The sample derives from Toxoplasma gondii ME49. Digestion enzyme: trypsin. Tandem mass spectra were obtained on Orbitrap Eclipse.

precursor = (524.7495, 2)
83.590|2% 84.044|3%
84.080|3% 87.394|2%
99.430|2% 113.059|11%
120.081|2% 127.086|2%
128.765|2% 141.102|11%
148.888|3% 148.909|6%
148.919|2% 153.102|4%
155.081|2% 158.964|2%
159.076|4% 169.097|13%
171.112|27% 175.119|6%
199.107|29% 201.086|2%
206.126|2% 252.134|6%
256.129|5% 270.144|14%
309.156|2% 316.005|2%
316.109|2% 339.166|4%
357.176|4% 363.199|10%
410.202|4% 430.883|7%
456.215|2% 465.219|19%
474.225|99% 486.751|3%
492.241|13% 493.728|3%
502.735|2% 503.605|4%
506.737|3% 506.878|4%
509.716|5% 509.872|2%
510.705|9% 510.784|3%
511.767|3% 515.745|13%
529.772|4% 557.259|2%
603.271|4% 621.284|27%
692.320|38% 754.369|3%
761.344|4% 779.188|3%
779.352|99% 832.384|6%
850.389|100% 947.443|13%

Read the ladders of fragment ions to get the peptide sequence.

The precursor has m/z 524.7495 and charge 2+, which gives a neutral mass of 1047.484 Da.

y ladder (C-terminus first), start = water + proton (19.018):
y1 175.119: +156.101 = R
y3 363.199: +188.080 = a gap, perhaps G + M, or S + T
y4 492.241: +129.042 = E
y5 621.284: +129.043 = E
y6 692.320: +71.036 = A
y7 779.352: +87.032 = S
y8 850.389: +71.037 = A
y9 947.443: +97.054 = P
Taking the last y ion from MH+ leaves 101.05 = T

b ions: N-terminus first, starting mass one proton (1.007):
b2 199.107: +198.100 = a gap, perhaps P + T
b3 270.144: +71.037 = A
b4 357.176: +87.032 = S
b6 557.259: +200.083 = a gap, perhaps A + E

Together the steps give TPASAEE[188.080]R, with each open stretch written as its mass.

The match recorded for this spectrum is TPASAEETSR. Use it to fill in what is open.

Gap 188.080 -> TS (188.080)
Whole peptide: calculated 1047.483 Da, measured 1047.484.

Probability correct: 0.99
Ion assignments:
175.119  y_1
363.199  y_3
492.241  y_4
621.284  y_5
692.320  y_6
779.352  y_7
850.389  y_8
947.443  y_9
474.225  y_9++
199.107  b_2
270.144  b_3
357.176  b_4
557.259  b_6
603.271  y_5-H2O
761.344  y_7-H2O
832.384  y_8-H2O
465.219  y_9-H2O++
252.134  b_3-H2O
339.166  b_4-H2O
410.202  b_5-H2O
171.112  a_2
515.745  p-H2O++
141.102  int PA-CO
159.076  int AS
169.097  int PA
201.086  int AE
256.129  int PAS
84.044  immonium E-H2O